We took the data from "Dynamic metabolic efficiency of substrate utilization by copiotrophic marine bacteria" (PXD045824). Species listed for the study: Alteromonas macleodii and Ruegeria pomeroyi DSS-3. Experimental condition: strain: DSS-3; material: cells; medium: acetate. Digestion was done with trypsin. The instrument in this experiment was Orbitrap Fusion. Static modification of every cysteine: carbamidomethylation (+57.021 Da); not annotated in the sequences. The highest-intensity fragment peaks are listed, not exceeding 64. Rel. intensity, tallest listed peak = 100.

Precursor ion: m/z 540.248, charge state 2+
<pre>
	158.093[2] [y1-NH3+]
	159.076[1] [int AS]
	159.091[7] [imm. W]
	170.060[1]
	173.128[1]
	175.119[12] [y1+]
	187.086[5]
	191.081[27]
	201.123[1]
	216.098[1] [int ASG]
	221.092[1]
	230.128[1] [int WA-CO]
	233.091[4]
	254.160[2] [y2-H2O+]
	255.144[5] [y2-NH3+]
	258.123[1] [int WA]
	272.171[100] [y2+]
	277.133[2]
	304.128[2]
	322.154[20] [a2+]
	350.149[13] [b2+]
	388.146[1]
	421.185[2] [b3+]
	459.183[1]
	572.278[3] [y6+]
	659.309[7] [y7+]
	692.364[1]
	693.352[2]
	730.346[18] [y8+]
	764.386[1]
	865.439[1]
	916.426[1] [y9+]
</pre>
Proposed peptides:
* YWASGAGDPR 0.99
Monoisotopic mass: 1078.4832 Da | Matched intensity: 79% | Cleavages seen: 6 of 9 | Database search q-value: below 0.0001 | Protein: Acyl-CoA dehydrogenase family protein (SPO0879, Q5LV23) | Protein's organism: Ruegeria pomeroyi | Neutral mass: 1078.481 Da